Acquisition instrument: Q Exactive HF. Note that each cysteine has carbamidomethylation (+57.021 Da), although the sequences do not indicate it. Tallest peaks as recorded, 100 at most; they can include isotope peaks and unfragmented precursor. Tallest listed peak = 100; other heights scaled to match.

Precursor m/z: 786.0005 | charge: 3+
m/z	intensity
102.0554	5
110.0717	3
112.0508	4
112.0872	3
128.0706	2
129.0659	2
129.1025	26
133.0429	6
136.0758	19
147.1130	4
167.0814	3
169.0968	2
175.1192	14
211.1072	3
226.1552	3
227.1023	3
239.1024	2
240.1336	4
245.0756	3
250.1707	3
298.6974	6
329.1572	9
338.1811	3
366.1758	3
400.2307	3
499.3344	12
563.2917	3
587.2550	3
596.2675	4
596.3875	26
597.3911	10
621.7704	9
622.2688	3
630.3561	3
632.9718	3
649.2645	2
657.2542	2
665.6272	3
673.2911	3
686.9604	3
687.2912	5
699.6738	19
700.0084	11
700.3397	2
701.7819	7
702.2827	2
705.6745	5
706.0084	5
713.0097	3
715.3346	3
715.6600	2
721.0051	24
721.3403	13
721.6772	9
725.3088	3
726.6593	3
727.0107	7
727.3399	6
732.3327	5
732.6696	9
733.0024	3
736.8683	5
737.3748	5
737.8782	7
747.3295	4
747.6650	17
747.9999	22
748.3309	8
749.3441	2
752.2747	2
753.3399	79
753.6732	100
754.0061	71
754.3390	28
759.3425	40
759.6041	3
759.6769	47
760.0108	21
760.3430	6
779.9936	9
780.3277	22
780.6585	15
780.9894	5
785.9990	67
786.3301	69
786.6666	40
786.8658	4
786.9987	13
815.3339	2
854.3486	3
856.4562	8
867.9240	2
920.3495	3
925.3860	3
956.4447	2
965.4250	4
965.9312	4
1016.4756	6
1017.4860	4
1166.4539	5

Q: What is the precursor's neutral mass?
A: From (m/z − 1.00728) × 3 we get 2354.980 Da.

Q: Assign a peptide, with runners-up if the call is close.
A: RGDSQECSPRS[Phospho]CPELTSGPR
Certainty: 0.90

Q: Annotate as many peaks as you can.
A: 102.06 is imm E; 112.09 is imm R-NH3; 133.04 is imm C(cam); 175.12 is y1; 329.16 is b3; 587.26 is b10^2; 621.77 is b11-H3PO4^2; 622.27 is b11-H3PO4^2 iso1; 630.36 is y6; 673.29 is b6; 701.78 is b12-H3PO4^2; 702.28 is b12-H3PO4^2 iso1; 753.34 is precursor-H3PO4^3; 753.67 is precursor-H3PO4^3 iso1; 754.01 is precursor-H3PO4^3 iso2; 754.34 is precursor-H3PO4^3 iso3; 779.99 is precursor-H2O^3; 780.33 is precursor-NH3^3; 780.66 is precursor-NH3^3 iso1; 780.99 is precursor-NH3^3 iso2; 786.00 is precursor^3; 786.33 is precursor^3 iso1; 786.67 is precursor^3 iso2; 787.00 is precursor^3 iso3; 856.46 is y8; 920.35 is b8; 965.43 is b17-H3PO4^2; 965.93 is b17-H3PO4^2 iso1; 1016.48 is y9; 1017.49 is y9 iso1; 1166.45 is y10-NH3

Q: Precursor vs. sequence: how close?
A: Theoretical m/z = 785.9984, thus error = +2.7 ppm.

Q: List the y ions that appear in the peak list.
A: y1, y6, y8 and y9.